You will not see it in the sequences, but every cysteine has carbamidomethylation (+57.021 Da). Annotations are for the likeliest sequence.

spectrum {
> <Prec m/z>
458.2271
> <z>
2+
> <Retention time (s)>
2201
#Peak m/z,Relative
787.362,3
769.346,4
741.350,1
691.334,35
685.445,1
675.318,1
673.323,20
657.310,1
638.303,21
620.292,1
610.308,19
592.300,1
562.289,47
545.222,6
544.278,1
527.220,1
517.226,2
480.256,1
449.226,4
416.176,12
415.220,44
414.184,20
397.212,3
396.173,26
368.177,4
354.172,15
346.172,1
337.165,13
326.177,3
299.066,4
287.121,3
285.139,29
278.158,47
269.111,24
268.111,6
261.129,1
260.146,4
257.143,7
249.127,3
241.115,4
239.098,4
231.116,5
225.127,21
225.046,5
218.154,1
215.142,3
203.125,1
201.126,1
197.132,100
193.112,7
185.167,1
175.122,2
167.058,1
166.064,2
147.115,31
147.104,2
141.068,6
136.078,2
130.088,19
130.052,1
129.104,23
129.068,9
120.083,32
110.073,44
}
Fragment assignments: 147.115 is y(1) +K, 278.158 is y(2) +M, 415.220 is y(3) +H, 562.289 is y(4) +F, 691.334 is y(5) +E, 346.172 is y(5)++, 225.127 is b(2) +(pyro)-QL, 354.172 is b(3) +E, 638.303 is b(5) +FH, 769.346 is b(6) +M, 129.104 is y(1)-H2O, 130.088 is y(1)-NH3, 260.146 is y(2)-H2O, 261.129 is y(2)-NH3, 544.278 is y(4)-H2O, 673.323 is y(5)-H2O, 337.165 is y(5)-H2O++, 620.292 is b(5)-H2O, 197.132 is a(2), 326.177 is a(3), 610.308 is a(5), 741.350 is a(6), 449.226 is precursor-H2O++, 241.115 is int HM-CO, 257.143 is int FH-CO, 269.111 is int HM, 285.139 is int FH, 396.173 is int EFH-H2O, 414.184 is int EFH, 110.073 is imm. H, 120.083 is imm. F
Suggested sequence: (pyro)-QLEFHMK
ID confidence: high, 99%
PTMs: cyclisation to pyroglutamate on the N-terminus
Calculated mass: 914.4320 Da
Source protein: C2 domain-containing protein 2 (C2CD2, Q9Y426)
Location: 164-170
Taxon: Homo sapiens
Precursor neutral mass: 914.440 Da

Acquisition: The sample analysed here came from Homo sapiens. Precursors were fragmented using HCD.